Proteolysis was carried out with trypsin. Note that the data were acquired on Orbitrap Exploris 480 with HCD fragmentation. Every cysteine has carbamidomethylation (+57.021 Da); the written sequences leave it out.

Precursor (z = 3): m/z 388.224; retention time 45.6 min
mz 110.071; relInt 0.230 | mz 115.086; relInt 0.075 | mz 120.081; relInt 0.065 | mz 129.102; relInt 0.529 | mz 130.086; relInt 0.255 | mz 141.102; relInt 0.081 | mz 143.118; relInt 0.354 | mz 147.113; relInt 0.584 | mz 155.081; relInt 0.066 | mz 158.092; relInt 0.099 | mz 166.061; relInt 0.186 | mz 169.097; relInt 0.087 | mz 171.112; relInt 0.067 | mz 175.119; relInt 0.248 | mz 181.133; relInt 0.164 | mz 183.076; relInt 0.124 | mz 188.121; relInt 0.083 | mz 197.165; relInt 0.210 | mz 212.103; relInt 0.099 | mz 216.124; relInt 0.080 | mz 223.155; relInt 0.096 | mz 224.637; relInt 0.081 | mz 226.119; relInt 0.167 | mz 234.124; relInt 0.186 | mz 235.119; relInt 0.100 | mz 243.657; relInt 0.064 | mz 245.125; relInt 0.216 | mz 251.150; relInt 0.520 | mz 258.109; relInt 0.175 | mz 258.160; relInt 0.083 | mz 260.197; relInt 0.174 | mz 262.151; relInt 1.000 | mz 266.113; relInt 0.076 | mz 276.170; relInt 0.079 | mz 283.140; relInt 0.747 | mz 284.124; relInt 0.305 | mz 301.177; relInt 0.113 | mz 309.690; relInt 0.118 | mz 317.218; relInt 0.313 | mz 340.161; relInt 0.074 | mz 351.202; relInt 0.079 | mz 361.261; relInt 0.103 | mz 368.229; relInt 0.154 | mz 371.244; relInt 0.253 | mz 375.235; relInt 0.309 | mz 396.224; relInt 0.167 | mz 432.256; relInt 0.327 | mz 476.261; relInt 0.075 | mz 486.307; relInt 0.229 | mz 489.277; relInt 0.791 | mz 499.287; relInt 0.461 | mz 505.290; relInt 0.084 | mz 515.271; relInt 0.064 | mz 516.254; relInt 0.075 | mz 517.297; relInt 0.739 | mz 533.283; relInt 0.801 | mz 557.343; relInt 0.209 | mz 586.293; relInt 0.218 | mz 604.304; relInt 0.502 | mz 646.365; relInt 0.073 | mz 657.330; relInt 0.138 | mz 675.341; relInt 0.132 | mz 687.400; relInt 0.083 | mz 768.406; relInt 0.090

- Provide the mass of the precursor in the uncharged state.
  1161.650 Da, found by subtracting 1.00728 from the m/z and multiplying the difference by 3.

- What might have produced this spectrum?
  IHPQGIEAGLK
Assignment confidence: secure

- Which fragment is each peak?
  y1 = 147.113, y2 = 260.197, y3 = 317.218, y5 = 517.297, y7 = 687.400, b2 = 251.150, b4 = 476.261, b5 = 533.283, b6 = 646.365, y1-H2O = 129.102, y1-NH3 = 130.086, y5-H2O = 499.287, b5-H2O = 515.271, b5-NH3 = 516.254, a2 = 223.155, a5 = 505.290, internal EAG = 258.109, internal PQG = 283.140, internal PQGI = 396.224, imm(H) = 110.071
Further peaks fit a co-eluting peptide: KFIPADGGISR, 3+, precursor 387.55. Ions: y1 = 175.119, y2 = 262.151, b2 = 276.170, y3 = 375.235, y4 = 432.256, b4 = 486.307, y5 = 489.277, b5 = 557.343, y6 = 604.304, y7 = 675.341